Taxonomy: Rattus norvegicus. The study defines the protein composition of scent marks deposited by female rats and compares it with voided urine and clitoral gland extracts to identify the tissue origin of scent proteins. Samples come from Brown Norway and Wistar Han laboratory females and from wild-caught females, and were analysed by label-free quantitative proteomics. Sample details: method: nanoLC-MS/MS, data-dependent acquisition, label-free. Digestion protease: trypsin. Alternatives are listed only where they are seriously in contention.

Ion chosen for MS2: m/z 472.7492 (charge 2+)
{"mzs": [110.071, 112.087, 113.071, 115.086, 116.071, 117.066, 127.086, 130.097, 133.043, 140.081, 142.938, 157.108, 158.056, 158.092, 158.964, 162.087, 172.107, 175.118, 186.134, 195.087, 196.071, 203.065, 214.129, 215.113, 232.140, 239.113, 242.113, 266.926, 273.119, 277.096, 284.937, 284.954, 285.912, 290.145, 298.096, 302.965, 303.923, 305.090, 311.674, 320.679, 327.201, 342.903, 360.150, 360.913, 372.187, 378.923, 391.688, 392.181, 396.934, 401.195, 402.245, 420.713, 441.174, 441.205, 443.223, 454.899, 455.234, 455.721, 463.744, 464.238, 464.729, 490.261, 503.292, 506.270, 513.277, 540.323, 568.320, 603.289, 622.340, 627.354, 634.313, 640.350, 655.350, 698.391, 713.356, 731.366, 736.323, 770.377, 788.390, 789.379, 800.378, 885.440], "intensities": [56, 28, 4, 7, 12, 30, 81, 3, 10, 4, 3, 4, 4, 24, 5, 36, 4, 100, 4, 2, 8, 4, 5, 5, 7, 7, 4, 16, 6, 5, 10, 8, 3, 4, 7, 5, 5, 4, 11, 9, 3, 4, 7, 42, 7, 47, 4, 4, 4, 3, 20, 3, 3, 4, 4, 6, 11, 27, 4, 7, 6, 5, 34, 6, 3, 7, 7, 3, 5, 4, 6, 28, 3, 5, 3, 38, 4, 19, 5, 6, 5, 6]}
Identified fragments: 175.118 is y1, 290.145 is y2, 490.261 is y4, 634.313 is y6, 731.366 is y7, 214.129 is b1, 455.234 is b4, 568.320 is b5, 655.350 is b6, 770.377 is b7, 157.108 is y1-18, 158.092 is y1-17, 273.119 is y2-17, 360.150 is y3-17, 713.356 is y7-18, 186.134 is a1, 540.323 is a5, 627.354 is a6, 463.744 is prec-18(2+), 464.238 is prec-17(2+), 242.113 is int PSG, 112.087 is imm(R-17)
Proposed sequence: [Carbamidomethyl]-RPSGISDR
Assignment confidence: 0.85
Next best: none of these (prob. 0.15)
Error: +0.3 ppm
Share of listed intensity explained: 31%
Neutral mass: 943.484 Da
Stretches of unproven order: S3-G4